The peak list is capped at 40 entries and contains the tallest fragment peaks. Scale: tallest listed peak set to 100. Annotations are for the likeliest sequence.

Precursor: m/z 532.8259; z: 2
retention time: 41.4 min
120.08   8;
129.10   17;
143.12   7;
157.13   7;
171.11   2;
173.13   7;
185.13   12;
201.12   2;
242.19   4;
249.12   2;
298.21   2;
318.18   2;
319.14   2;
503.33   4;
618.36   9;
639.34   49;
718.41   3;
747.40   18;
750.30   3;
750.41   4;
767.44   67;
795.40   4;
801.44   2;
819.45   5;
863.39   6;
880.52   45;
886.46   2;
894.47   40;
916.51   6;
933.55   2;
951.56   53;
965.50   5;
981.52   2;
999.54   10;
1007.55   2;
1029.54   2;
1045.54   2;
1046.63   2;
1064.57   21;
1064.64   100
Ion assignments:
- 157.13: a2
- 185.13: b2
- 242.19: IK internal
- 298.21: b3
- 639.34: y5
- 750.41: y6-NH3
- 767.44: y6
- 880.52: y7
- 933.55: b8
- 951.56: y8
- 1064.64: prec
Proposed peptide: IAIKYSRTL
Assignment confidence: 0.99
PTMs: none; Formula: C49H85N13O13; Calculated mass: 1063.6390 Da; Precursor error: -1.6 ppm; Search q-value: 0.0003; From protein: AF4/FMR2 family member 1 (AFF1, P51825); Residues the ladder does not order: Y5-T8

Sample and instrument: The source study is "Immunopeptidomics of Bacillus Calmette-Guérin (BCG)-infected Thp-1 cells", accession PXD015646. The sample: organism: Homo sapiens infected with Mycobacterium bovis BCG; strain: THP-1; material: macrophage-like cells (PMA-differentiated); treatment: infection with BCG-GFP; extract: HLA class I-bound peptides (W6/32 immunoprecipitation); fraction: pooled odd HPLC fractions. Peptides analyzed as is, no protease digest. Data acquired on Orbitrap Fusion Lumos.